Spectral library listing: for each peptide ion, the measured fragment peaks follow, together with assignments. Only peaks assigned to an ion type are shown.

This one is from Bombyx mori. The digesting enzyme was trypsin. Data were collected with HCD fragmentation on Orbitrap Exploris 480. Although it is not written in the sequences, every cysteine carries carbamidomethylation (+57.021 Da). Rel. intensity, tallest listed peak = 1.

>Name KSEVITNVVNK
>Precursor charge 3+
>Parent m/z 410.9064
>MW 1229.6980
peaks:
129.102  0.75 "y1-H2O"
130.087  0.22 "y1-NH3"
147.113  0.32 "y1"
198.124  0.10 "b2-H2O"
199.109  0.03 "b2-NH3"
216.135  0.11 "b2"
243.147  0.07 "y2-H2O"
244.128  0.21 "y2-NH3"
261.156  0.99 "y2"
297.157  0.04 "int(TNV-H2O)"
313.187  0.09 "int(NVV)"
315.165  0.24 "int(TNV)"
316.148  0.19 "int(SEV)"
327.167  0.09 "b3-H2O"
329.693  0.03 "b6^2"
343.198  0.06 "y3-NH3"
345.178  0.23 "b3"
360.226  0.68 "y3"
414.236  0.05 "int(TNVV)"
416.251  0.26 "a4"
426.234  0.21 "b4-H2O"
429.236  0.03 "int(SEVI)"
444.247  1.00 "b4"
459.293  0.32 "y4"
529.336  0.20 "a5"
556.310  0.14 "y5-NH3"
557.328  0.41 "b5"
573.337  0.31 "y5"
640.362  0.12 "b6-H2O"
641.357  0.04 "b6-NH3"
657.363  0.17 "y6-NH3"
674.383  0.26 "y6"
755.394  0.07 "b7-NH3"
772.421  0.09 "b7"
P(correct): 0.99